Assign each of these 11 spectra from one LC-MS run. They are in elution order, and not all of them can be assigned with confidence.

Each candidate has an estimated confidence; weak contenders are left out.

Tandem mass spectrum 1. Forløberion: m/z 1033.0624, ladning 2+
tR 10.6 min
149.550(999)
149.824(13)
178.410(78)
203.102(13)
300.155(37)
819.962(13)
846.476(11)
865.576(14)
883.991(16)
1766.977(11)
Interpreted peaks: y2 at 203.102; y3 at 300.155; b12-NH3 2+ at 846.476; b2 at 865.576
Putative IDs:
- (tmtpro)-K(tmtpro)QPGGQSSTASAGPPS 0.60

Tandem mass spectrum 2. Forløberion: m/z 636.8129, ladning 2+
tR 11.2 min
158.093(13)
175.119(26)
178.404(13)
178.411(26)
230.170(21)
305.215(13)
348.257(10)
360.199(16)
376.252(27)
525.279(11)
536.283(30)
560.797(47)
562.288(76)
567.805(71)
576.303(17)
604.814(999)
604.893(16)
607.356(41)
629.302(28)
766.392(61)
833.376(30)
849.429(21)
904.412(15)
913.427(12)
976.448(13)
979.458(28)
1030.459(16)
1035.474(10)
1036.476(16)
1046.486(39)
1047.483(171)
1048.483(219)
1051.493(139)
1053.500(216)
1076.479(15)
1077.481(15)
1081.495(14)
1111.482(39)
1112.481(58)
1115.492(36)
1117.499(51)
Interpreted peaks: y1-NH3 at 158.093; y1 at 175.119; whole tag at 305.215; a1 at 348.257; y3 at 360.199; b1 at 376.252; b2 at 536.283; precursor-CH4SO 2+ at 604.814; a3 at 607.356; b4 at 766.392; y7-CH4SO at 833.376; b5-CH4SO at 849.429; b5 at 913.427
Putative IDs:
- (tmtpro)-AC(cam)VMM(ox)QGR 0.90
Modified residues: a TMTpro tag on the N-terminus, carbamidomethylation on C2 and oxidation on M5
Precursor mass error: +0.3 ppm
Residues the ladder does not order: V3-M4, Q6-G7

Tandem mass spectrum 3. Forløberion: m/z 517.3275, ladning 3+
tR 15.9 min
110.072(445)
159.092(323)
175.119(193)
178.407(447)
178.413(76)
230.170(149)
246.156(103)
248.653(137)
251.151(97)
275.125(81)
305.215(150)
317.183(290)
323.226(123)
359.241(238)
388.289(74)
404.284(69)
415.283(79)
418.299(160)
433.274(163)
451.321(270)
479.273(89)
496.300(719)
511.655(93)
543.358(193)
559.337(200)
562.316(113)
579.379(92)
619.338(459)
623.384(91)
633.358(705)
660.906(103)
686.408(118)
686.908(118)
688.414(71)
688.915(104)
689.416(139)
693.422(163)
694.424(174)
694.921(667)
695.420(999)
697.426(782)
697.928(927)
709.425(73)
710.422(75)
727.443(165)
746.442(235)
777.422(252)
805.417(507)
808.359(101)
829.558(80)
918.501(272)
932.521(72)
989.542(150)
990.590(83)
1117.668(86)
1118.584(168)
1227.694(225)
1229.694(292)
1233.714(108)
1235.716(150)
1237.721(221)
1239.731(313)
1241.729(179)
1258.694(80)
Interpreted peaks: whole tag at 305.215; y1 at 451.321; precursor-NH3 3+ at 511.655; b2-NH3 at 543.358; y2 at 579.379; y3 at 693.422; b4-NH3 at 727.443; y6 at 990.590
Putative IDs:
- (tmtpro)-RVPSINQK(tmtpro) 0.90
Modified residues: a TMTpro tag on the N-terminus and a TMTpro tag on K8
Precursor mass error: +0.6 ppm
Residues the ladder does not order: R1-V2, P3-I5

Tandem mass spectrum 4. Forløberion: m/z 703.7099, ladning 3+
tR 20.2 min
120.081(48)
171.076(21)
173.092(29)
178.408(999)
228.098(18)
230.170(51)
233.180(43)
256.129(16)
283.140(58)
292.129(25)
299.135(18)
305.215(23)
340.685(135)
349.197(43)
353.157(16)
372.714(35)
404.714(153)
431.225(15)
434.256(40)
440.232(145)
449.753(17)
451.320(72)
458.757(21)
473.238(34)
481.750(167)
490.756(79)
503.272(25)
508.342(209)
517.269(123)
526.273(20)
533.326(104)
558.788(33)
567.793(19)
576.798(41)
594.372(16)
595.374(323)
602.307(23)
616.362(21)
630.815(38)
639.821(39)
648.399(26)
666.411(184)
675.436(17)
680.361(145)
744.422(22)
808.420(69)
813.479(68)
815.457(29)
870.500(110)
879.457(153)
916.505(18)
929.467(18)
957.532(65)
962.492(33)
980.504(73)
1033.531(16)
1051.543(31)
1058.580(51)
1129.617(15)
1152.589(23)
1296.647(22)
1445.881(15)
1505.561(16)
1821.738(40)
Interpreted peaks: immonium F at 120.081; int. AT at 173.092; int. SGF at 292.129; whole tag at 305.215; b1 at 434.256; y1 at 451.320; y2 at 508.342; y13 3+ at 526.273; b2 at 533.326; y3 at 595.374; b3-CH4SO at 616.362; y4-H2O at 648.399; y4 at 666.411; b3 at 680.361; b4-CH4SO at 744.422; b4 at 808.420; y5 at 813.479; b5-CH4SO at 815.457; y6 at 870.500; b5 at 879.457; b6-CH4SO at 916.505; y7 at 957.532; b6-H2O at 962.492; b6 at 980.504; b7-H2O at 1033.531; b7 at 1051.543; y8 at 1058.580; y9 at 1129.617; b8 at 1152.589; b10 at 1296.647
Putative IDs:
- (tmtpro)-EVM(ox)QATATSGFASGK(tmtpro) 0.99
Modified residues: a TMTpro tag on the N-terminus, oxidation on M3 and a TMTpro tag on K15
Precursor mass error: +0.5 ppm
Residues the ladder does not order: none

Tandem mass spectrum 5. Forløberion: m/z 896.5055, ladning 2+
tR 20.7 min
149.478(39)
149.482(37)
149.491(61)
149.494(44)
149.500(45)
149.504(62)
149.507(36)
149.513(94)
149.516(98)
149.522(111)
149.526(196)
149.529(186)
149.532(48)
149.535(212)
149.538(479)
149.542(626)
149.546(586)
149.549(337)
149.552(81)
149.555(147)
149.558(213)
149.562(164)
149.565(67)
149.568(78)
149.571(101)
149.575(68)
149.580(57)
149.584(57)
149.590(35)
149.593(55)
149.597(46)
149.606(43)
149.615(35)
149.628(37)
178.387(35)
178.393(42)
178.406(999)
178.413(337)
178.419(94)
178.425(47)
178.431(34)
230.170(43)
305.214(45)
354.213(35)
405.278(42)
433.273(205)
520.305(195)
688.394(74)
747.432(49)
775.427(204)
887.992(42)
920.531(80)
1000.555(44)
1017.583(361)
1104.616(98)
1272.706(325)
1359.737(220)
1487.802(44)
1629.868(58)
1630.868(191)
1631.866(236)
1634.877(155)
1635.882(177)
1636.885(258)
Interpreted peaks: whole tag at 305.214; y3-NH3 at 354.213; a1 at 405.278; b1 at 433.273; b2 at 520.305; b4 at 688.394; a5 at 747.432; b5 at 775.427; precursor-NH3 2+ at 887.992; y10 at 920.531; y11-NH3 at 1000.555; y11 at 1017.583; y12 at 1104.616; y14 at 1272.706; y15 at 1359.737
Putative IDs:
- (tmtpro)-QSPASPPPLGGGAPVR 0.90
Modified residues: a TMTpro tag on the N-terminus
Precursor mass error: +0.0 ppm
Residues the ladder does not order: P3-A4, P7-R16

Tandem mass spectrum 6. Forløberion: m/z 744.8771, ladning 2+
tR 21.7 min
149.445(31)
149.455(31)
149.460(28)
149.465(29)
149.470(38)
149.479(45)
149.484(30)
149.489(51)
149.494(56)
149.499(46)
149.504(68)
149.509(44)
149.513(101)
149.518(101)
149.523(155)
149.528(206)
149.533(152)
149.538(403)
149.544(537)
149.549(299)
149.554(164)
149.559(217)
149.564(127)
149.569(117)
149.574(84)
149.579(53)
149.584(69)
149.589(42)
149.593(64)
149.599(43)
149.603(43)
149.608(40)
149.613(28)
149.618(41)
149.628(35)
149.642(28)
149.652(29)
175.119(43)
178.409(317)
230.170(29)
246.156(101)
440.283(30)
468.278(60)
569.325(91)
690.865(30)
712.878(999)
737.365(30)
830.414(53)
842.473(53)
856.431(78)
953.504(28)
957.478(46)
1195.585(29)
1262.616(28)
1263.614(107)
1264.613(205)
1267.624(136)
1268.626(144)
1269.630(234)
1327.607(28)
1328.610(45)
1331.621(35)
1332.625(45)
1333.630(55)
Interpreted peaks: y1 at 175.119; y2 at 246.156; a1 at 440.283; b1 at 468.278; b2 at 569.325; precursor-CH4SO 2+ at 712.878; y8-CH4SO at 856.431; b6-CH4SO at 953.504; y9-CH4SO at 957.478
Putative IDs:
- (tmtpro)-YTPM(ox)FGPEAR 0.90
Modified residues: a TMTpro tag on the N-terminus and oxidation on M4
Precursor mass error: -0.5 ppm
Residues the ladder does not order: P3-E8

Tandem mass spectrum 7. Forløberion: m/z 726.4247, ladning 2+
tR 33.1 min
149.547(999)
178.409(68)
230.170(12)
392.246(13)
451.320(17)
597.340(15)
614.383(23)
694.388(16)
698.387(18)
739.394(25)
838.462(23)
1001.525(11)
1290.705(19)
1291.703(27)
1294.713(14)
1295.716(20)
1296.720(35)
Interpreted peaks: b1 at 392.246; y1 at 451.320; y2 at 614.383; b4 at 739.394; b5 at 838.462; b6 at 1001.525
Putative IDs:
- (tmtpro)-SAFEVYK(tmtpro) 0.90
Modified residues: a TMTpro tag on the N-terminus and a TMTpro tag on K7
Precursor mass error: +2.2 ppm
Residues the ladder does not order: A2-E4

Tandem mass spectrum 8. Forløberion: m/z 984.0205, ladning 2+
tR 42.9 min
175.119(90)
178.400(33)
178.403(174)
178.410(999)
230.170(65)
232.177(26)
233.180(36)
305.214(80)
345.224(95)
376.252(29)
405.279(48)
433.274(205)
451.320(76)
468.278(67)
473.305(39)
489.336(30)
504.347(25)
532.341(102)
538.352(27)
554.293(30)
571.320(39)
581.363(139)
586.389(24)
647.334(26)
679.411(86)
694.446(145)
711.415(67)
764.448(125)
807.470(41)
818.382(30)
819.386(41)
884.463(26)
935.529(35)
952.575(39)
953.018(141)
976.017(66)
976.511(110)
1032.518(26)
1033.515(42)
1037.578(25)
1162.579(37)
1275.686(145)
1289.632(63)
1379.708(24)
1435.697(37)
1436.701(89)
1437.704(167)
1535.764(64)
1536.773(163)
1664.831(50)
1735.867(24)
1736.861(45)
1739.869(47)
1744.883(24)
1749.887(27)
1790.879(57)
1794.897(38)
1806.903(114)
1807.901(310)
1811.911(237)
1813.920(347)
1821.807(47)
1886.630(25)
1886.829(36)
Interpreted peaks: y1 at 175.119; whole tag at 305.214; y3 at 345.224; a1 at 405.279; b1 at 433.274; a2 at 504.347; b2 at 532.341; y5-NH3 at 554.293; y5 at 571.320; b3 at 679.411; b4 at 807.470; y7 at 818.382; b5 at 935.529; y9 at 1032.518; y12 at 1435.697
Putative IDs:
- (tmtpro)-QVFQQTISC(cam)PEGLR 0.99
Modified residues: a TMTpro tag on the N-terminus and carbamidomethylation on C9
Precursor mass error: -0.1 ppm
Residues the ladder does not order: T6-I7, S8-C9, P10-E11, G12-L13

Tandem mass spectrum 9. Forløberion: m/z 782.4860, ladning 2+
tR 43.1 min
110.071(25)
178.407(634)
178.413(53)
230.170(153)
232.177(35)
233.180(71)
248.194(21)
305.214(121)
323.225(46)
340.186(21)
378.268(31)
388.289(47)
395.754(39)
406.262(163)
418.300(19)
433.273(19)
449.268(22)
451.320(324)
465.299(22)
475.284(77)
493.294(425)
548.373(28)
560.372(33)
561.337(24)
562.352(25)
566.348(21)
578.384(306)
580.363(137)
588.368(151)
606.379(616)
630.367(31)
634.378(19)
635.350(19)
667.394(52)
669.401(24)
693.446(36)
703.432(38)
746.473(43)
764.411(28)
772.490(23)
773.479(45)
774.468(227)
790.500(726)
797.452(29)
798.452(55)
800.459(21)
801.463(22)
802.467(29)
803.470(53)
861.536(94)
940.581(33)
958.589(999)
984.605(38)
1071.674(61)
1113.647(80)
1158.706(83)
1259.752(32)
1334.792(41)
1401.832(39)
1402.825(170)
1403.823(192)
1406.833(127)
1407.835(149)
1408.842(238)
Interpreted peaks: whole tag at 305.214; int. PLE at 340.186; a1 at 378.268; y4 2+ at 395.754; b1 at 406.262; y1 at 451.320; a2 at 465.299; b2-H2O at 475.284; b2 at 493.294; y2-H2O at 562.352; a3 at 578.384; y2 at 580.363; b3-H2O at 588.368; b3 at 606.379; y3 at 693.446; b4 at 703.432; a5 at 746.473; y4-H2O at 772.490; precursor-H2O 2+ at 773.479; b5 at 774.468; y4 at 790.500; y5 at 861.536; y6-H2O at 940.581; y6 at 958.589; b7 at 984.605; y7 at 1071.674; b8 at 1113.647; y8 at 1158.706
Putative IDs:
- (tmtpro)-TSIPAPLEK(tmtpro) 0.99
Modified residues: a TMTpro tag on the N-terminus and a TMTpro tag on K9
Precursor mass error: +2.9 ppm
Residues the ladder does not order: none

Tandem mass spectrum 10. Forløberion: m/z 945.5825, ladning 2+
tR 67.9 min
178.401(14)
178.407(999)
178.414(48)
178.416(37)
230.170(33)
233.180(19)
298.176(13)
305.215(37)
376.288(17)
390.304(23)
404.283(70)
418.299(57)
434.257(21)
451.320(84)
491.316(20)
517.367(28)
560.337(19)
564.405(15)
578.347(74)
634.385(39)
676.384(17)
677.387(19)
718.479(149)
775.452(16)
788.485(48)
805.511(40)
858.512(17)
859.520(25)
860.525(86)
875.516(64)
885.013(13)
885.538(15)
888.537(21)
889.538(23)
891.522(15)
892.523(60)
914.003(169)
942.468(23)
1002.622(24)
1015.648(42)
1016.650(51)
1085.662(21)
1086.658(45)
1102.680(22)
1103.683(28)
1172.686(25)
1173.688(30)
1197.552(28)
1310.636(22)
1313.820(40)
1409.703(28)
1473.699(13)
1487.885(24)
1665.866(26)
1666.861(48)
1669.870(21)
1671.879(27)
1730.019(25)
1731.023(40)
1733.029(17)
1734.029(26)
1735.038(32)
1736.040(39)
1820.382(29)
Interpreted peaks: int. SPL at 298.176; whole tag at 305.215; a1 at 376.288; b1 at 404.283; y1 at 451.320; b2 at 491.316; b3-H2O at 560.337; y2 at 564.405; b3 at 578.347; y4 at 718.479; b5 at 788.485; y5 at 805.511; b6 at 875.516; y7 at 1015.648; y7 13C at 1016.650; b8 at 1085.662; y8 at 1102.680; y8 13C at 1103.683; b9 at 1172.686; b9 13C at 1173.688
Putative IDs:
- (tmtpro)-VSSPLSPLSPGIK(tmtpro) 0.99
Modified residues: a TMTpro tag on the N-terminus and a TMTpro tag on K13
Precursor mass error: +1.1 ppm
Residues the ladder does not order: P4-L5, P7-L8, P10-G11

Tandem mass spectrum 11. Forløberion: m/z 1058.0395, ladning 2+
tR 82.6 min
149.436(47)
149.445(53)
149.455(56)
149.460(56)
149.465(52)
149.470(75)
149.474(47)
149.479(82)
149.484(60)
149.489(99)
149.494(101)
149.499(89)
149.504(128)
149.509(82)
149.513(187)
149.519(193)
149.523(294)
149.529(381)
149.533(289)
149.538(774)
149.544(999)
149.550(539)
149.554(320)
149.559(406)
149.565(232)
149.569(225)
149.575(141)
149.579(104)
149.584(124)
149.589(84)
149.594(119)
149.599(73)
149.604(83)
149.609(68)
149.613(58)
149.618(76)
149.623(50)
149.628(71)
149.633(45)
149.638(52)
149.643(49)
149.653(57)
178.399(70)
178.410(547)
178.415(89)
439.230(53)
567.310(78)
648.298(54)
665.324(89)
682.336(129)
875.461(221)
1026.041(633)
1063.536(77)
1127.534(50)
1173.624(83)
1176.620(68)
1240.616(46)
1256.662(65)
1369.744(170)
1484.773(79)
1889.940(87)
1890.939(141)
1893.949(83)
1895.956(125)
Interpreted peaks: y3 at 439.230; b2 at 567.310; y5-NH3 at 648.298; y5 at 665.324; b3 at 682.336; y7 at 875.461; precursor-CH4SO 2+ at 1026.041; b7-CH4SO at 1063.536; b7 at 1127.534; y10 at 1173.624; b8-CH4SO at 1176.620; b8 at 1240.616; y11-CH4SO at 1256.662; y12-CH4SO at 1369.744; y13-CH4SO at 1484.773
Putative IDs:
- (tmtpro)-FDDLM(ox)ANIPLPEYTR 0.90
Modified residues: a TMTpro tag on the N-terminus and oxidation on M5
Precursor mass error: -1.6 ppm
Residues the ladder does not order: F1-D2, L4-M5, A6-N7, P9-L10, P11-E12, Y13-R15

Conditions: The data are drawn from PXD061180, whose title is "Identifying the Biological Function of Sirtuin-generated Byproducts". In terms of species, the sample is from Homo sapiens. Sample details: strain: HCT116; material: cell lysate; extract: soluble fraction after 48-58 °C heat gradient; multiplexed treatments: water control, O-acetyl-ADP-ribose, ADP-ribose, nicotinamide, NAD, AMP (1 mM each). For digestion, trypsin was used. Mass spectrometer Orbitrap Fusion Lumos, fragmentation HCD.